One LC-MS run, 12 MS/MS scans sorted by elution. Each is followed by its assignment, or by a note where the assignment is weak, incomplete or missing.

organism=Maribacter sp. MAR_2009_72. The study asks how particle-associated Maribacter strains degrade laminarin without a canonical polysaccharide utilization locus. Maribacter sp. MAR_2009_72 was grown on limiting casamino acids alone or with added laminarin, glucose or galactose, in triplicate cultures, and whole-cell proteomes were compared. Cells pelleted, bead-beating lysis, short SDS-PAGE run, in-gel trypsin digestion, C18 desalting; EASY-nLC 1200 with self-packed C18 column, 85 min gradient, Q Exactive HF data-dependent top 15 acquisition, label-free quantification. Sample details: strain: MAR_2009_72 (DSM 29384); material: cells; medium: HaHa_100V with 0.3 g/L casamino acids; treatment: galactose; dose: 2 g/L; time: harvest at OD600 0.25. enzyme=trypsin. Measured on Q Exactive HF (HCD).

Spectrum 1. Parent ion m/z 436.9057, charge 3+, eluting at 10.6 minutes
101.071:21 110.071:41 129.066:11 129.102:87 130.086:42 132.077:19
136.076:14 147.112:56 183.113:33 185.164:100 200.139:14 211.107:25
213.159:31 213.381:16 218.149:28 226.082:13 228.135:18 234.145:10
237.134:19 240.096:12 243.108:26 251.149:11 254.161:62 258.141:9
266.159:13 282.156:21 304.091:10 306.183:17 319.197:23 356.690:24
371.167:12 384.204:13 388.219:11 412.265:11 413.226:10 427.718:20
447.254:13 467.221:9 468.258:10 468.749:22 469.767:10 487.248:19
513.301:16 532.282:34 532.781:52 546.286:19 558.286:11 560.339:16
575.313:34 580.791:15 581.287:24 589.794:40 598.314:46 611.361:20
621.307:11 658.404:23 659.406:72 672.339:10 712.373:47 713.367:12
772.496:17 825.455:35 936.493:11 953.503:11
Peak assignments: 147.11 (y1+ +K), 218.15 (y2+ +A), 319.20 (y3+ +T), 447.25 (y4+ +Q), 575.31 (y5+ +Q), 712.37 (y6+ +H), 356.69 (y6++), 825.46 (y7+ +L), 413.23 (y7++), 953.50 (y8+ +Q), 598.31 (y10++ +NQ), 228.14 (b2+ +LN), 546.29 (b9++), 129.10 (y1-H2O+), 130.09 (y1-NH3+), 558.29 (y5-NH3+), 936.49 (y8-NH3+), 468.26 (y8-H2O++), 468.75 (y8-NH3++), 532.28 (y9-H2O++), 532.78 (y9-NH3++), 589.79 (y10-NH3++), 211.11 (b2-NH3+), 467.22 (b4-NH3+), 487.25 (b8-NH3++), 200.14 (a2+), 243.11 (int. NQ), 251.15 (int. LH), 371.17 (int. NQQ), 101.07 (Imm-Q), 110.07 (Imm-H)
Ranking: {"LNQQLHQQTAK": "99%"}

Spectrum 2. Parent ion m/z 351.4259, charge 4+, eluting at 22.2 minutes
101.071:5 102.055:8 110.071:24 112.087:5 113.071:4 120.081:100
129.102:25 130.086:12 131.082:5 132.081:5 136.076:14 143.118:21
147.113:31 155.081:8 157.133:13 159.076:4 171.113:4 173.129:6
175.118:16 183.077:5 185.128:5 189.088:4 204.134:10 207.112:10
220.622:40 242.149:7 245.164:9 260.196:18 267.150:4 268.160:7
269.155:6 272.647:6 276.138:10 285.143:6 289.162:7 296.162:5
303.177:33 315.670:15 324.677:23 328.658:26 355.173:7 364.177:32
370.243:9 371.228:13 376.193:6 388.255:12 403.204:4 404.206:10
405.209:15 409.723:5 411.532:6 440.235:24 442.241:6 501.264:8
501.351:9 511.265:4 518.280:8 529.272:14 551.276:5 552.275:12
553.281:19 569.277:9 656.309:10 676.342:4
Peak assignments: 175.12 (y1+ +R), 303.18 (y3+ +GA), 440.24 (y4+ +H), 220.62 (y4++), 569.28 (y5+ +E), 285.14 (y5++), 656.31 (y6+ +S), 328.66 (y6++), 364.18 (y7++ +A), 411.53 (y11+++), 171.11 (b2+ +GI), 442.24 (b4+ +RD), 529.27 (b5+ +S), 676.34 (b6+ +F), 276.14 (y5-H2O++), 355.17 (y7-H2O++), 511.27 (b5-H2O+), 143.12 (a2+), 131.08 (int. AS-CO), 159.08 (int. AS), 102.06 (Imm-E), 110.07 (Imm-H), 112.09 (Imm-R-NH3), 120.08 (Imm-F)
Ranking: {"GIRDSFASEHGAR": "99%"}

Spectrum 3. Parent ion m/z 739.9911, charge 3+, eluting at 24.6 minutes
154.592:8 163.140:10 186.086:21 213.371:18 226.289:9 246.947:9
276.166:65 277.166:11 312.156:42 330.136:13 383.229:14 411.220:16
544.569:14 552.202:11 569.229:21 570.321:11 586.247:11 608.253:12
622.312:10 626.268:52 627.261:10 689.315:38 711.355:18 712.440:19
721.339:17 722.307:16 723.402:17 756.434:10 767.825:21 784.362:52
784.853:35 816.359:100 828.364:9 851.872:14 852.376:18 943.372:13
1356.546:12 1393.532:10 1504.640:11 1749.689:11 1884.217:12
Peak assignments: 276.17 (y2+ +TR), 689.32 (y6+), 767.83 (y13++), 816.36 (y14++ +P), 851.87 (y15++ +A), 186.09 (b2+ +AN), 330.14 (b4+ +SG), 586.25 (b7+ +GQA), 569.23 (b7-NH3+), 852.38 (y15++ isotope)
Ranking: {"ANSGGQAPPEFM(+15.99)STHPSNDTR via the M+1 peak": "75%", "ANSGGEAPPEFM(+15.99)STHPSNDTR": "15%"}
More than one peptide fits the precursor and some of the fragments.

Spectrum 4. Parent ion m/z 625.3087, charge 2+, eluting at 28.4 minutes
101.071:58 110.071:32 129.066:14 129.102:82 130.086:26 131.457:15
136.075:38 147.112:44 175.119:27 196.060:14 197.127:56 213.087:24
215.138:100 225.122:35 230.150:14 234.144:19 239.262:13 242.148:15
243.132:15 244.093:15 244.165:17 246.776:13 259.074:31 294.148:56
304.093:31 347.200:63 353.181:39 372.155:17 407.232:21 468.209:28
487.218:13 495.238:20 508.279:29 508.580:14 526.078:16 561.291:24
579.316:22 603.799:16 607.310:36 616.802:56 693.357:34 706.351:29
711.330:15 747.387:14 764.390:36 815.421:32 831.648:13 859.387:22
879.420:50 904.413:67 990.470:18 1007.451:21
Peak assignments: 147.11 (y1+ +K), 294.15 (y2+ +M(+15.99)), 407.23 (y3+ +L), 508.28 (y4+ +T), 579.32 (y5+ +A), 693.36 (y6+ +N), 764.39 (y7+ +A), 879.42 (y8+ +D), 243.13 (b2+ +EL), 129.10 (y1-H2O+), 130.09 (y1-NH3+), 230.15 (y2-CH4SO+), 815.42 (y8-CH4SO+), 495.24 (y9-H2O++), 225.12 (b2-H2O+), 353.18 (b3-H2O+), 468.21 (b4-H2O+), 215.14 (a2+), 242.15 (int. LQ), 244.09 (int. QD), 101.07 (Imm-Q)
Ranking: {"ELQDANATLM(+15.99)K": "99%"}

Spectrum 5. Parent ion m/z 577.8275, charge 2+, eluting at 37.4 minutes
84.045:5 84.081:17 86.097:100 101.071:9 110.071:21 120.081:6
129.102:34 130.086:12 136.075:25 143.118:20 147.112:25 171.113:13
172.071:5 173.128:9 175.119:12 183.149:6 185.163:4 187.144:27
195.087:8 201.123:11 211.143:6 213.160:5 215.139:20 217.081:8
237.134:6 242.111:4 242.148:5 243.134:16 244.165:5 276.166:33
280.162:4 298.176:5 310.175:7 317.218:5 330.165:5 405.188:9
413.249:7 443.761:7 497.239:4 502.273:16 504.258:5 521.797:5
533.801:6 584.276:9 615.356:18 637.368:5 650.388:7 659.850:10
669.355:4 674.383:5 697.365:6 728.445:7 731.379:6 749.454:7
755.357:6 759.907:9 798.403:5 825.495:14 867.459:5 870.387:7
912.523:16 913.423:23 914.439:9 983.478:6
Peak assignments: 175.12 (y1+ +R), 502.27 (y4+ +AQQ), 615.36 (y5+ +I), 728.45 (y6+ +L), 825.50 (y7+ +P), 413.25 (y7++), 912.52 (y8+ +S), 243.13 (b2+ +IE), 330.17 (b3+ +S), 215.14 (a2+), 298.18 (int. SPL), 84.05 (Imm-E-H2O), 86.10 (Imm-L/I), 101.07 (Imm-Q)
Ranking: {"IESPLIAQQR": "99%"}

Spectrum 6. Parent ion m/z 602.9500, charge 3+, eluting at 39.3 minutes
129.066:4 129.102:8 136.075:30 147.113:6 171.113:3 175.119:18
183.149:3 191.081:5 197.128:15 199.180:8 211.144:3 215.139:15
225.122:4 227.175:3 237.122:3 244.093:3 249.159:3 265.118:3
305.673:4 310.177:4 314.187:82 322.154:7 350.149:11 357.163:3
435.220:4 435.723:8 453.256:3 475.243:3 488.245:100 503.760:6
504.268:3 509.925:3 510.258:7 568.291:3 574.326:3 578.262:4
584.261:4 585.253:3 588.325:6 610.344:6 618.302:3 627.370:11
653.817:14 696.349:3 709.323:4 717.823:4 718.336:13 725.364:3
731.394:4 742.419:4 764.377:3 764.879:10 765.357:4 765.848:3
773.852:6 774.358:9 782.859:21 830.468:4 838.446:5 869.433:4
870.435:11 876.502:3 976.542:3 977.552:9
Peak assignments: 175.12 (y1+ +R), 475.24 (y3+ +YH), 588.33 (y4+ +L), 568.29 (y8++), 653.82 (y10++ +GN), 718.34 (y11++ +E), 782.86 (y12++ +E), 773.85 (y12-H2O++), 225.12 (b2-H2O+), 215.14 (a2+), 136.08 (Imm-Y), 774.36 (y12-H2O++ isotope)
Ranking: {"EIEEGNFREDLYHR": "99%"}

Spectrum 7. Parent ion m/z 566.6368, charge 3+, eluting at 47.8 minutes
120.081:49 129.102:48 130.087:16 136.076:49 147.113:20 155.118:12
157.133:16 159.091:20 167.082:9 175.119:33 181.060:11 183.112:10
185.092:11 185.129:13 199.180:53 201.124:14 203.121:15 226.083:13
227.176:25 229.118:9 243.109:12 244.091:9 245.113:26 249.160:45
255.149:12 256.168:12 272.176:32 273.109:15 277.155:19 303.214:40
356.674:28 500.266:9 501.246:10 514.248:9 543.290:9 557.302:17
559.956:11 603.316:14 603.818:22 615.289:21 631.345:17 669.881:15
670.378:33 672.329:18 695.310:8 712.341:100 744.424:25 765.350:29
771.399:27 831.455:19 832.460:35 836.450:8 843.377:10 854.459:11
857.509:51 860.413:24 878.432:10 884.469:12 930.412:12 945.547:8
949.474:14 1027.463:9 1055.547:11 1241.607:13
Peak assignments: 147.11 (y1+ +K), 543.29 (y5+), 672.33 (y6+ +E), 771.40 (y7+ +V), 884.47 (y8+ +I), 1055.55 (y10+ +GN), 1241.61 (y12+ +DA), 227.18 (b2+ +II), 129.10 (y1-H2O+), 130.09 (y1-NH3+), 199.18 (a2+)
Ranking: {"IIVMDAGNIVETGTHK": "99%"}

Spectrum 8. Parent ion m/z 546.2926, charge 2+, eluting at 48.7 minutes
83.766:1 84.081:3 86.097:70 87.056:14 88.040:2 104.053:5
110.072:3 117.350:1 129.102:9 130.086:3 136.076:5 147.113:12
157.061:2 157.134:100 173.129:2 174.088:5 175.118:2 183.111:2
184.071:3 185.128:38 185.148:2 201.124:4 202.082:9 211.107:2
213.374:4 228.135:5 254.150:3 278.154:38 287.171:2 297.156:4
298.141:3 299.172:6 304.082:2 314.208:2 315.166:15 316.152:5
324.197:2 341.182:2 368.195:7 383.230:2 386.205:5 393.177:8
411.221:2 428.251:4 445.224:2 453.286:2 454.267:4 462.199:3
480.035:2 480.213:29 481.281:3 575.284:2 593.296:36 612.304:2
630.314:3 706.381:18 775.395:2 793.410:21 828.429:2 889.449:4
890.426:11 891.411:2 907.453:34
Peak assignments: 147.11 (y1+ +K), 278.15 (y2+ +M), 393.18 (y3+ +D), 480.21 (y4+ +S), 593.30 (y5+ +I), 297.16 (y5++), 706.38 (y6+ +L), 793.41 (y7+ +S), 907.45 (y8+ +N), 185.13 (b2+ +AL), 299.17 (b3+ +N), 386.21 (b4+ +S), 129.10 (y1-H2O+), 130.09 (y1-NH3+), 462.20 (y4-H2O+), 575.28 (y5-H2O+), 775.40 (y7-H2O+), 889.45 (y8-H2O+), 890.43 (y8-NH3+), 445.22 (y8-H2O++), 368.20 (b4-H2O+), 481.28 (b5-H2O+), 157.13 (a2+), 173.13 (int. SL-CO), 174.09 (int. NS-CO), 183.11 (int. SL-H2O), 184.07 (int. NS-H2O), 201.12 (int. SL), 202.08 (int. NS), 228.14 (int. LN), 298.14 (int. ISD-H2O), 314.21 (int. SLI), 315.17 (int. LNS), 316.15 (int. ISD), 428.25 (int. LNSL), 84.08 (Imm-K-NH3), 86.10 (Imm-L/I), 87.06 (Imm-N), 88.04 (Imm-D), 104.05 (Imm-M)
Ranking: {"ALNSLISDMK": "99%"}

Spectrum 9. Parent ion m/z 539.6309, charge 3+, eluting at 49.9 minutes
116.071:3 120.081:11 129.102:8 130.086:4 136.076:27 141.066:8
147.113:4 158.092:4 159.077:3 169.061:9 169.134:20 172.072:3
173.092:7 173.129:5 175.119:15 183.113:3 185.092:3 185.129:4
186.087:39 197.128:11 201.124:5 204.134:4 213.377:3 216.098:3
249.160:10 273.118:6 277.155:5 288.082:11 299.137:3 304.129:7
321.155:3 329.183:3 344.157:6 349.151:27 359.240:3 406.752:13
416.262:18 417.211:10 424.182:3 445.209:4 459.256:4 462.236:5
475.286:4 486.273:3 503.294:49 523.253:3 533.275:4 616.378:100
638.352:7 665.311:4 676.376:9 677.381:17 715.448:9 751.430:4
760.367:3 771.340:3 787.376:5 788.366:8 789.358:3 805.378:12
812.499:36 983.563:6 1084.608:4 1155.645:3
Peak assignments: 175.12 (y1+ +R), 359.24 (y3+ +AI), 416.26 (y4+ +G), 503.29 (y5+ +S), 616.38 (y6+ +L), 715.45 (y7+ +V), 812.50 (y8+ +P), 406.75 (y8++), 983.56 (y10+ +GN), 1084.61 (y11+ +T), 1155.65 (y12+ +A), 186.09 (b2+ +AN), 349.15 (b3+ +Y), 462.24 (b4+ +I), 533.28 (b5+ +A), 805.38 (b8+ +TGN), 486.27 (y5-NH3+), 169.06 (b2-NH3+), 445.21 (b4-NH3+), 787.38 (b8-H2O+), 158.09 (a2+), 321.16 (a3+), 141.07 (int. TG-H2O), 159.08 (int. TG), 169.13 (int. PV-CO), 172.07 (int. GN), 173.09 (int. AT), 173.13 (int. LS-CO), 183.11 (int. LS-H2O), 185.13 (int. IA), 197.13 (int. PV), 201.12 (int. LS), 216.10 (int. SGA), 249.16 (int. YI-CO), 273.12 (int. TGN), 277.16 (int. YI), 329.18 (int. LSGA), 344.16 (int. ATGN), 136.08 (Imm-Y)
Ranking: {"ANYIATGNPVLSGAIR": "99%"}

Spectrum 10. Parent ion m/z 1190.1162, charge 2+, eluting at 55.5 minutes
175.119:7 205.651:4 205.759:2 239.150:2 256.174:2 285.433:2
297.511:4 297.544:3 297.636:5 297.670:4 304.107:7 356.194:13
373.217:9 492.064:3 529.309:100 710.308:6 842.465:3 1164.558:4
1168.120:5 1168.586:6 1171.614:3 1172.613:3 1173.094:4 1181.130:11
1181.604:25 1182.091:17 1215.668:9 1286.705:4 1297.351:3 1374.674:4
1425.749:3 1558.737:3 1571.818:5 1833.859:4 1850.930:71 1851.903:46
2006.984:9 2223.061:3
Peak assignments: 175.12 (y1+ +R), 373.22 (y3+ +PT), 529.31 (y5+ +GV), 842.47 (y8+ +VVD), 1215.67 (y11+ +PLY), 1286.71 (y12+ +A), 1571.82 (y15+ +GNN), 256.17 (b2+ +VR), 1164.56 (b11+), 1374.67 (b13+ +PL), 1850.93 (b17+), 2006.98 (b19+ +GV), 356.19 (y3-NH3+), 239.15 (b2-NH3+), 1833.86 (b17-NH3+), 1181.13 (p-H2O++), 1181.60 (p-NH3++)
Ranking: {"VRGFNSFGNNAPLYVVDGVPTR": "90%"}

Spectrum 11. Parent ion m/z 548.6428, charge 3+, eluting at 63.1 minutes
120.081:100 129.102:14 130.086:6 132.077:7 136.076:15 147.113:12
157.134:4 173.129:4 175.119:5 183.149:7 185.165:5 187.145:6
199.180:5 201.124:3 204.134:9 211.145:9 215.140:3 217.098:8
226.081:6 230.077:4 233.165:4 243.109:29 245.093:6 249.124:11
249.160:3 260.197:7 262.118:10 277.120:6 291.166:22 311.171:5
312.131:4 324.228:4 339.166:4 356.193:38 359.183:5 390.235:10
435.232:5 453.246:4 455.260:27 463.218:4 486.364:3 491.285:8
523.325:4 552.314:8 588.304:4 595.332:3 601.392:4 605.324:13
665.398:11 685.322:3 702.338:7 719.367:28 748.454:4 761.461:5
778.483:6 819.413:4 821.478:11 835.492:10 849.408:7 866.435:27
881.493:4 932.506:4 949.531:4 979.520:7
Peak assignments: 147.11 (y1+ +K), 204.13 (y2+ +G), 291.17 (y3+ +S), 390.24 (y4+ +V), 491.29 (y5+ +T), 605.32 (y6+ +N), 719.37 (y7+ +N), 866.44 (y8+ +F), 979.52 (y9+ +L), 595.33 (y11++ +PL), 243.11 (b2+ +NQ), 356.19 (b3+ +I), 455.26 (b4+ +V), 552.31 (b5+ +P), 665.40 (b6+ +L), 778.48 (b7+ +L), 129.10 (y1-H2O+), 130.09 (y1-NH3+), 588.30 (y6-NH3+), 702.34 (y7-NH3+), 849.41 (y8-NH3+), 226.08 (b2-NH3+), 339.17 (b3-NH3+), 761.46 (b7-NH3+), 173.13 (int. TV-CO), 183.15 (int. PL-CO), 201.12 (int. TV), 211.15 (int. PL), 324.23 (int. PLL), 120.08 (Imm-F)
Ranking: {"NQIVPLLFNNTVSGK": "99%"}
Likely interfering peptide: FNSFDILIK (2+), giving 260.20 (y2+), 262.12 (b2+), 486.36 (y4+), 601.39 (y5+), 748.45 (y6+), 835.49 (y7+), 949.53 (y8+)

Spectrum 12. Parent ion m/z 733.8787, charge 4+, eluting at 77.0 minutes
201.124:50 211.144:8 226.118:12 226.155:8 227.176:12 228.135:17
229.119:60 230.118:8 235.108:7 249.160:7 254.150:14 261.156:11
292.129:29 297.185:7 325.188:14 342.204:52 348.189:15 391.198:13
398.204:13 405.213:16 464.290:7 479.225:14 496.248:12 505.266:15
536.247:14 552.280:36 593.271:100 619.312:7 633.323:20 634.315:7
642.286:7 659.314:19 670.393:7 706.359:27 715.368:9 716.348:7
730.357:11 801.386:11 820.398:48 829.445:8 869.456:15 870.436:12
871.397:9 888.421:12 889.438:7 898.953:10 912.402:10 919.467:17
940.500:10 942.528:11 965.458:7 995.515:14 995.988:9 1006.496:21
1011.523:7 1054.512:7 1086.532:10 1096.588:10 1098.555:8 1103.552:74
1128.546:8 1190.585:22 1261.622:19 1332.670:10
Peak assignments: 261.16 (y2+ +NK), 348.19 (y3+ +S), 479.23 (y4+ +M), 536.25 (y5+ +G), 593.27 (y6+ +G), 706.36 (y7+ +I), 820.40 (y8+ +N), 919.47 (y9+ +V), 1006.50 (y10+ +S), 1103.55 (y11+ +P), 552.28 (y11++), 1190.59 (y12+ +S), 1261.62 (y13+ +A), 1332.67 (y14+ +A), 995.99 (y21++), 229.12 (b2+ +DL), 342.20 (b3+ +L), 505.27 (b4+ +Y), 633.32 (b5+ +Q), 829.45 (b7+ +VP), 942.53 (b8+ +L), 1086.53 (y11-NH3+), 715.37 (b6-NH3+), 201.12 (a2+), 211.14 (int. PL), 227.18 (int. LL), 228.14 (int. QV), 235.11 (int. YA), 254.15 (int. PGV), 292.13 (int. YQ), 325.19 (int. QVP), 391.20 (int. YQV), 398.20 (int. PSVN), 405.21 (int. LYQ), 464.29 (int. PLPGV), 496.25 (int. PGVAGN)
Ranking: {"DLLYQVPLPGVAGNYAASPSVNIGGMSNK": "99%"}